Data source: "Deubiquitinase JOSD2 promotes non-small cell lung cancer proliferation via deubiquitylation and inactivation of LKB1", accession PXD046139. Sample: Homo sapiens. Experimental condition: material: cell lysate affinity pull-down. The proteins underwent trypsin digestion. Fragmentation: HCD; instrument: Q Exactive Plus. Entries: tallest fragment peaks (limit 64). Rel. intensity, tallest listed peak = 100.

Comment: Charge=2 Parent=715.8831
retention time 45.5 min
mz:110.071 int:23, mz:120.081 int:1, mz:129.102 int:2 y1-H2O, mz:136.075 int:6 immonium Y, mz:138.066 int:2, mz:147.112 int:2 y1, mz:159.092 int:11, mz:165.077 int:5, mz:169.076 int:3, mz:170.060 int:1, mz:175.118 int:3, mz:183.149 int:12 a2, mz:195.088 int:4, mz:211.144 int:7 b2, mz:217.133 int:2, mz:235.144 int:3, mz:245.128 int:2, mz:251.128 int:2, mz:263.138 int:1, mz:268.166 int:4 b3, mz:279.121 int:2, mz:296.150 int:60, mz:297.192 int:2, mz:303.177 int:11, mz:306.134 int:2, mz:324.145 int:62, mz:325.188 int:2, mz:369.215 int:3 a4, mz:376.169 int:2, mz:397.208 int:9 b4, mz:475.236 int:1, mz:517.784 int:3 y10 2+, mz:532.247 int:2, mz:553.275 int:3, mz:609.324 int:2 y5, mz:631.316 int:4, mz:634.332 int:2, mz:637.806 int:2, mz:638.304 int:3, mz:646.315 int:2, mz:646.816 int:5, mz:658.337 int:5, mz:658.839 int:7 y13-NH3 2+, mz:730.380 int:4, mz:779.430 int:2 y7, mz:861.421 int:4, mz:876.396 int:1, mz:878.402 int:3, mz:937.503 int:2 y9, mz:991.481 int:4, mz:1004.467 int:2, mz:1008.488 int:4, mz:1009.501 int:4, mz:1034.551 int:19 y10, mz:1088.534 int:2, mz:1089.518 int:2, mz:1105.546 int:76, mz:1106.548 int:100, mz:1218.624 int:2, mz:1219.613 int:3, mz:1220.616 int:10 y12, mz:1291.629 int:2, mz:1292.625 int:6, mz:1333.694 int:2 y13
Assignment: PLGEPSAGLGEYLK
Confidence: 99%
Chemical formula: C65H103N15O21 | Calculated mass: 1429.7453 Da | Precursor mass error: +4.4 ppm | Intensity explained: 17% | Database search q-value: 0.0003 | Protein: Chromobox protein homolog 8 (CBX8, Q9HC52) | Order not fixed by the main ion series: S6-A7, G8-L9, G10-L13